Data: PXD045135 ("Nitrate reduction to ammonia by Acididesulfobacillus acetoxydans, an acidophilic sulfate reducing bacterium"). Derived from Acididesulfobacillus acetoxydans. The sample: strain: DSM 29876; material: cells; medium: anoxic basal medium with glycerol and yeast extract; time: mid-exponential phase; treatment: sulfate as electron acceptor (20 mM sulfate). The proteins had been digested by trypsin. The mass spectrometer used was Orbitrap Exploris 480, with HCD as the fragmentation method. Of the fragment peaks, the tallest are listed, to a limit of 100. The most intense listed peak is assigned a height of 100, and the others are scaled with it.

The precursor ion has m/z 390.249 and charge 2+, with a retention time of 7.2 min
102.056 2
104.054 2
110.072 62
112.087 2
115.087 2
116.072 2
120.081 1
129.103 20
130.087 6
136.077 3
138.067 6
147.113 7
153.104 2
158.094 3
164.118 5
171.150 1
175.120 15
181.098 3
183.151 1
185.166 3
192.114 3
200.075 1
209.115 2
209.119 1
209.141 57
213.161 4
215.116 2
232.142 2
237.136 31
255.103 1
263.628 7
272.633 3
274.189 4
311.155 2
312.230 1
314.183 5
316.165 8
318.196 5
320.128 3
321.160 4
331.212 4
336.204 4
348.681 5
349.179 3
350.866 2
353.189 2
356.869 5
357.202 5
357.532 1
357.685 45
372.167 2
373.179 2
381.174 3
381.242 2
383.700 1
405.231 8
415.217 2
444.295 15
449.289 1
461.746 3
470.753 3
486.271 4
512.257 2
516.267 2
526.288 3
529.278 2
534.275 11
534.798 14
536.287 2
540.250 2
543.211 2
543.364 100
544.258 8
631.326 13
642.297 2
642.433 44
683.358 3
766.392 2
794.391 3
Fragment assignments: 110.07 = imm(H); 112.09 = imm(R-NH3); 158.09 = y1-NH3; 175.12 = y1; 185.17 = VI-CO internal; 209.14 = a2; 213.16 = VI internal; 215.12 = y2-NH3; 232.14 = y2; 237.14 = b2; 312.23 = VVI internal; 314.18 = y3-NH3; 318.20 = b3-H2O; 331.21 = y3; 336.20 = b3; 381.24 = parent-H2O(2+); 444.30 = y4; 449.29 = b4; 543.36 = y5; 642.43 = y6
Candidates:
  HVVIVGR - 0.99
PTMs: none
Elemental formula: C35H62N12O8
Calculated mass: 778.4814 Da
Share of listed intensity explained: 57%
Source protein: Bifunctional protein FolD (folD, A0A8S0WGR9)
Observed mass: 778.483 Da
Order not shown by the fragments: none